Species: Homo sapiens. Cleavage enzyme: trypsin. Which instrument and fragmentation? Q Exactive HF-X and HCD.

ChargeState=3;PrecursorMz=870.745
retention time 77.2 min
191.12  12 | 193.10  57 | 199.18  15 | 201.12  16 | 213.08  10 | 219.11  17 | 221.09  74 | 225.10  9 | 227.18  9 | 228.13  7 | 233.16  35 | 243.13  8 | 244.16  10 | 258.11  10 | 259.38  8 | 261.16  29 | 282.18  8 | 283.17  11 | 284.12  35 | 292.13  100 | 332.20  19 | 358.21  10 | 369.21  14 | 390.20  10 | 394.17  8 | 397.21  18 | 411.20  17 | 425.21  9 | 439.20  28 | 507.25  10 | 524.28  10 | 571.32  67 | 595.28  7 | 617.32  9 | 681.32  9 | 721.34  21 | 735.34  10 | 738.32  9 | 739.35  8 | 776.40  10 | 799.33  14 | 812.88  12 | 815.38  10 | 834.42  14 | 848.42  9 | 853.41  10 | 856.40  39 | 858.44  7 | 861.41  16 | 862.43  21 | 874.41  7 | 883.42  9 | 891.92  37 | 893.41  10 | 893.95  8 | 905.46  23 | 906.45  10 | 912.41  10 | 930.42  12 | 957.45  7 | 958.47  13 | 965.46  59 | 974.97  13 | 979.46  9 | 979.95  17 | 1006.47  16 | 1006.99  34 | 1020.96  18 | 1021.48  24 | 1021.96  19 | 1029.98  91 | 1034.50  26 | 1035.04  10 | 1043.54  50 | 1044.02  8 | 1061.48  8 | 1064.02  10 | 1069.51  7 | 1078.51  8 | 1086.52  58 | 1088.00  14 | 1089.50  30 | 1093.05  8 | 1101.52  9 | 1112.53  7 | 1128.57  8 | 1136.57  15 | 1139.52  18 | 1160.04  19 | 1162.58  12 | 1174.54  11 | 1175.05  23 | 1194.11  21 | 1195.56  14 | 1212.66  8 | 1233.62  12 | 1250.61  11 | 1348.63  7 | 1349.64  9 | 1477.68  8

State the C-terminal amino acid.
That is arginine (R).

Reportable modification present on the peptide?
Modifications to report: none.

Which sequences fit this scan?
GYAFIEFASFEDAKEALNSCNKR (99%)

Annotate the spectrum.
{"y6+": 721.34, "y7+ +L": 834.42, "y8+ +A": 905.46, "y9+ +E": 1034.50, "y10+ +K": 1162.58, "y11+ +A": 1233.62, "y11++": 617.32, "y12+ +D": 1348.63, "y13+ +E": 1477.68, "y13++": 739.35, "y14++ +F": 812.88, "y15++ +S": 856.40, "y16++ +A": 891.92, "y17++ +F": 965.46, "y18++ +E": 1029.98, "y19++ +I": 1086.52, "y20++ +F": 1160.04, "y21++ +A": 1195.56, "b2+ +GY": 221.09, "b3+ +A": 292.13, "b4+ +F": 439.20, "b6+ +IE": 681.32, "y16-NH3++": 883.42, "y18-H2O++": 1020.96, "y18-NH3++": 1021.48, "a2+": 193.10, "a4+": 411.20, "int(AF-CO)": 191.12, "int(AF)": 219.11, "int(LN)": 228.13, "int(FI-CO)": 233.16, "int(IE)": 243.13, "int(FI)": 261.16, "int(AFI)": 332.20, "int(FIE)": 390.20, "y12+ isotope": 1349.64}